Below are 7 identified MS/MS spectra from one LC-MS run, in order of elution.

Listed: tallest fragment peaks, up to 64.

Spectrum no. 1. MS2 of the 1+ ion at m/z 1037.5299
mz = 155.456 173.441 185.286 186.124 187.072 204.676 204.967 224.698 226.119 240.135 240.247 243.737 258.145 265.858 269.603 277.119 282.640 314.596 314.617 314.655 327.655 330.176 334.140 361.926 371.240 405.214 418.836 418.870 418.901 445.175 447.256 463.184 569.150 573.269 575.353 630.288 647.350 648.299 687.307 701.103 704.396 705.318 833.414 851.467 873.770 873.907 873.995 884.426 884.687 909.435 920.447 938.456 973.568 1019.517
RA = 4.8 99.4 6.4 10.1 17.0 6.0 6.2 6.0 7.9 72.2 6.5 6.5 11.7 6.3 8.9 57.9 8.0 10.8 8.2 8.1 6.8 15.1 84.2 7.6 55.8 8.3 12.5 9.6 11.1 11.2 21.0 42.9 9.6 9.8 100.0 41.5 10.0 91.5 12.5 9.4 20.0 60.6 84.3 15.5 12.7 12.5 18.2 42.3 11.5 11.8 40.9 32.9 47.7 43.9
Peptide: GEFEKGGKSV
ID confidence: 0.99
Close rivals: none close
Elemental formula: C45H72N12O16
Cleavages seen: 8 of 9
Protein's organism: Homo sapiens
Identified fragments: {"y5": 447.256, "y6": 575.353, "y7": 704.396, "y8": 851.467, "b2": 187.072, "b3": 334.140, "b4": 463.184, "b6": 648.299, "b7": 705.318, "b8": 833.414, "b9": 920.447, "b5-H2O": 573.269, "b6-H2O": 630.288, "b7-H2O": 687.307, "precursor-H2O": 1019.517, "int KG": 186.124, "int EK-H2O": 240.135, "int EK": 258.145, "int EF": 277.119, "int GGKS": 330.176, "int KGGK": 371.240, "int FEK": 405.214}

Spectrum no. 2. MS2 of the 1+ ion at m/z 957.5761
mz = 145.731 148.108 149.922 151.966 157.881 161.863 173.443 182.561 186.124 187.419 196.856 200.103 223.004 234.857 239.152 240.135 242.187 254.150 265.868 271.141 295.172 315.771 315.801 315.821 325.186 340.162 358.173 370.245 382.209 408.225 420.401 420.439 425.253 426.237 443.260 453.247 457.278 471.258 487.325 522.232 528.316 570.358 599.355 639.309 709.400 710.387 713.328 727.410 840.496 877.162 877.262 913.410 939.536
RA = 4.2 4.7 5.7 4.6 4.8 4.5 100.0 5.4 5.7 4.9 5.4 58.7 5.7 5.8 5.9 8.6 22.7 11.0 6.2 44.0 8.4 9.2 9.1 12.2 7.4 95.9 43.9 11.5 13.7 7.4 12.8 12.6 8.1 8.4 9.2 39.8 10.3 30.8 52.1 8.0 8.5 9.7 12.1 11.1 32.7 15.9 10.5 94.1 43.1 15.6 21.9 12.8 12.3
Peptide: AQASIKQLV
ID confidence: 0.99
Close rivals: none close
Elemental formula: C42H76N12O13
Cleavages seen: 7 of 8
Protein's organism: Homo sapiens
Identified fragments: {"y4": 487.325, "b2": 200.103, "b3": 271.141, "b4": 358.173, "b5": 471.258, "b6": 599.355, "b7": 727.410, "b8": 840.496, "b4-H2O": 340.162, "b5-H2O": 453.247, "b7-H2O": 709.400, "b7-NH3": 710.387, "a5": 443.260, "int IK": 242.187, "int IKQ": 370.245, "int SIKQ": 457.278}

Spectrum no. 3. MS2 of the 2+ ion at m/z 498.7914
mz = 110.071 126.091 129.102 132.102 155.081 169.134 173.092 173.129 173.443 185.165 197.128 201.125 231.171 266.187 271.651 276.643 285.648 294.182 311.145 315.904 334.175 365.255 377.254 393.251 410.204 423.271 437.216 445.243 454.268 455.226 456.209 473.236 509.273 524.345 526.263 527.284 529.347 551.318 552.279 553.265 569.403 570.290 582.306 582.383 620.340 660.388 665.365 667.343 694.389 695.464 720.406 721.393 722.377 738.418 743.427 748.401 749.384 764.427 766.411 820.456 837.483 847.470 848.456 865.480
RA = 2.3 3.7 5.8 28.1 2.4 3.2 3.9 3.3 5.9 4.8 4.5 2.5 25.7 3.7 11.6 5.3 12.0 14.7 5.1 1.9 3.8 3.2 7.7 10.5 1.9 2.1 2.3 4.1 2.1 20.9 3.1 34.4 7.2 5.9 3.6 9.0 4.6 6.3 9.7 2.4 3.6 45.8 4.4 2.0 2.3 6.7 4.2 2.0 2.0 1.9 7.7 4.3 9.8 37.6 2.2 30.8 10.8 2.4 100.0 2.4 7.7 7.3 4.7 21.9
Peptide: KENTPPVVI
ID confidence: 0.99
Close rivals: none close
Elemental formula: C45H77N11O14
Cleavages seen: 5 of 8
Protein's organism: Homo sapiens
Identified fragments: {"y1": 132.102, "y2": 231.171, "y5": 524.345, "b4": 473.236, "b5": 570.290, "b5^2": 285.648, "b6": 667.343, "b6^2": 334.175, "b7": 766.411, "b8": 865.480, "b4-H2O": 455.226, "b4-NH3": 456.209, "b5-H2O": 552.279, "b5-NH3": 553.265, "b5-H2O^2": 276.643, "b7-H2O": 748.401, "b7-NH3": 749.384, "b8-H2O": 847.470, "b8-NH3": 848.456, "a4": 445.243, "a7": 738.418, "a8": 837.483, "int PV-CO": 169.134, "int PV": 197.128, "int PPV": 294.182, "int PPVV": 393.251, "int NTPP": 410.204}

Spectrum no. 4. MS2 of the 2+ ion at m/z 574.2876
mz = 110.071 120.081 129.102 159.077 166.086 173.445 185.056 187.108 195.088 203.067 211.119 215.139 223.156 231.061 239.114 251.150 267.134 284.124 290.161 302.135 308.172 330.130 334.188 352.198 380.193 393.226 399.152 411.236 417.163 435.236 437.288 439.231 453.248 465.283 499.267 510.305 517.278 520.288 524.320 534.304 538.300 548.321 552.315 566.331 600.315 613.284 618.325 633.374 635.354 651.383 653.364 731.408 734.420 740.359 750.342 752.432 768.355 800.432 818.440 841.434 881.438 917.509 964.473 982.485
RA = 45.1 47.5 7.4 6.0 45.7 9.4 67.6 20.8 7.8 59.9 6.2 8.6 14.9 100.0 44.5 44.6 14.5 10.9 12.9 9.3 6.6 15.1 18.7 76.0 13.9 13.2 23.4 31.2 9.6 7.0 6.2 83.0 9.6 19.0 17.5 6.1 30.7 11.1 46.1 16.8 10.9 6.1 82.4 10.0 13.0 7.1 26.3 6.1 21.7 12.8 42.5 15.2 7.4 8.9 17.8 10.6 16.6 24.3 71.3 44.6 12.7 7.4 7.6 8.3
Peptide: DDVSLTHLTF
ID confidence: 0.99
Close rivals: none close
Elemental formula: C51H78N12O18
Cleavages seen: 8 of 9
Protein's organism: Homo sapiens
Identified fragments: {"y1": 166.086, "y2": 267.134, "y4": 517.278, "y5": 618.325, "y6": 731.408, "y7": 818.440, "y8": 917.509, "b2": 231.061, "b3": 330.130, "b4": 417.163, "b7": 768.355, "b8": 881.438, "b9": 982.485, "y4-H2O": 499.267, "y5-H2O": 600.315, "y7-H2O": 800.432, "b4-H2O": 399.152, "b6-H2O": 613.284, "b7-H2O": 750.342, "b9-H2O": 964.473, "a2": 203.067, "a3": 302.135, "a7": 740.359, "int VS": 187.108, "int TH-CO": 211.119, "int LT": 215.139, "int HL-CO": 223.156, "int TH": 239.114, "int HL": 251.150, "int LTH-H2O": 334.188, "int LTH": 352.198, "int SLTH": 439.231, "int THLT": 453.248, "int LTHL": 465.283, "imm H": 110.071, "imm F": 120.081}

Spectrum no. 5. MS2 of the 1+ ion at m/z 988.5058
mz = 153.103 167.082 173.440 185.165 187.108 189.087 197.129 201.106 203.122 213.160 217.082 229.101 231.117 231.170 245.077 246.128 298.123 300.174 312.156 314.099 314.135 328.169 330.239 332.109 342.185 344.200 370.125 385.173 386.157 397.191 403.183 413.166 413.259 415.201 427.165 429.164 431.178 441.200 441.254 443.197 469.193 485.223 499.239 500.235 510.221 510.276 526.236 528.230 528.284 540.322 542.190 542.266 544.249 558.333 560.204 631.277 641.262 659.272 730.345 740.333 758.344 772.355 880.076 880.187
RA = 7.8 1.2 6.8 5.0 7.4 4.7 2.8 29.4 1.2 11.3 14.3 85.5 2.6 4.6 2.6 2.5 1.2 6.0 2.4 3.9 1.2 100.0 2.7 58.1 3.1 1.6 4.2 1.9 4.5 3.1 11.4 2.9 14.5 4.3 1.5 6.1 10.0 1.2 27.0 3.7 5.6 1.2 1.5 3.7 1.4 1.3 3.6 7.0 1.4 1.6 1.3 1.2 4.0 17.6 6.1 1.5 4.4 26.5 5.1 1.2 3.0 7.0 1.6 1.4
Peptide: SEDVPMVLV
ID confidence: 0.99
Close rivals: none close
Elemental formula: C43H73N9O15S
Cleavages seen: 6 of 8
Protein's organism: Homo sapiens
Identified fragments: {"y2": 231.170, "y3": 330.239, "y5": 558.333, "b2": 217.082, "b3": 332.109, "b4": 431.178, "b5": 528.230, "b6": 659.272, "b7": 758.344, "y2-H2O": 213.160, "b4-H2O": 413.166, "b5-H2O": 510.221, "b6-H2O": 641.262, "b7-H2O": 740.333, "a2": 189.087, "a4": 403.183, "a5": 500.235, "a6": 631.277, "a7": 730.345, "int DVP": 312.156, "int VPM": 328.169, "int MVL": 344.200, "int EDVP": 441.200, "int PMVL": 441.254, "int DVPM": 443.197}

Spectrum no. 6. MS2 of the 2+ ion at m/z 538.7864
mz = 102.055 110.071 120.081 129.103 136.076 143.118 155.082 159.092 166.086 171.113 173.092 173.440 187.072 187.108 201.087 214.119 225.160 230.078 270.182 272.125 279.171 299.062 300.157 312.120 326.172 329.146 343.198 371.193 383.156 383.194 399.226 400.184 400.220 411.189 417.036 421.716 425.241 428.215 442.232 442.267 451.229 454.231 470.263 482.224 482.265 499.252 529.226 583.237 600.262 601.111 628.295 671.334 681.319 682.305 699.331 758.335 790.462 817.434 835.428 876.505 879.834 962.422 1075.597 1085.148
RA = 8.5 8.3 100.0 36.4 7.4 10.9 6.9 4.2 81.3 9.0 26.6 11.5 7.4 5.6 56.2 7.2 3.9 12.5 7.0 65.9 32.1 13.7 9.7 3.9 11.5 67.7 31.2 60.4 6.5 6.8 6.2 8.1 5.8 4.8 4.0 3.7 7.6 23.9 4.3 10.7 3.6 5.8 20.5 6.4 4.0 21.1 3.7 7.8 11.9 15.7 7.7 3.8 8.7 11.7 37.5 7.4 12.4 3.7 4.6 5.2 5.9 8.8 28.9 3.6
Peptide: AEAVVNDVLF
ID confidence: 0.99
Close rivals: none close
Elemental formula: C49H77N11O16
Cleavages seen: 7 of 9
Protein's organism: Homo sapiens
Identified fragments: {"y1": 166.086, "y2": 279.171, "b2": 201.087, "b3": 272.125, "b4": 371.193, "b5": 470.263, "b7": 699.331, "b7-H2O": 681.319, "b7-NH3": 682.305, "a2": 173.092, "a4": 343.198, "a5": 442.267, "a7": 671.334, "int AV-CO": 143.118, "int AV": 171.113, "int VN": 214.119, "int ND": 230.078, "int AVV": 270.182, "int EAV": 300.157, "int VND": 329.146, "int EAVV": 399.226, "int VVND": 428.215, "int NDVL": 442.232, "imm E": 102.055, "imm F": 120.081}

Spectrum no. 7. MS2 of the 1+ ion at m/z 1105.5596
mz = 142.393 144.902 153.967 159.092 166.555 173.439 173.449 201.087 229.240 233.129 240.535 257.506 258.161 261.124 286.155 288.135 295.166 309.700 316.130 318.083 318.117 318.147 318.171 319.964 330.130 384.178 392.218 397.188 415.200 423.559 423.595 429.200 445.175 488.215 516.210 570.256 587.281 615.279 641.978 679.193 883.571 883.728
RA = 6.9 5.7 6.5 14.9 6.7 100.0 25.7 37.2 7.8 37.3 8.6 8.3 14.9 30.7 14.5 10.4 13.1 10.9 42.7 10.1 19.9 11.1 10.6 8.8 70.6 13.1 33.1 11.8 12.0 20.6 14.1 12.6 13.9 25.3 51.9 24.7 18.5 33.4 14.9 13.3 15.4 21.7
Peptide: AEEWVVPYI
ID confidence: 0.99
Close rivals: none close
Elemental formula: C54H76N10O15
Cleavages seen: 6 of 8
Protein's organism: Homo sapiens
Identified fragments: {"y2": 295.166, "y3": 392.218, "b2": 201.087, "b3": 330.130, "b4": 516.210, "b5": 615.279, "a4": 488.215, "a5": 587.281, "int EWV-H2O": 397.188, "int EWV": 415.200, "int EEW": 445.175, "imm W": 159.092}

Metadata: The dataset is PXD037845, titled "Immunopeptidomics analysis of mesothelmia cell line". Sample source (organism): Homo sapiens. Cryomilled cells lysed in IGEPAL buffer; HLA-I complexes captured with W6/32 antibody, eluted with 10% acetic acid, RP-HPLC fractionated into 48 fractions concatenated to 10; nanoLC C18 Orbitrap Fusion DDA, HCD, no enzyme. The peptides went into the measurement without being digested by a protease. The data come from Orbitrap Fusion.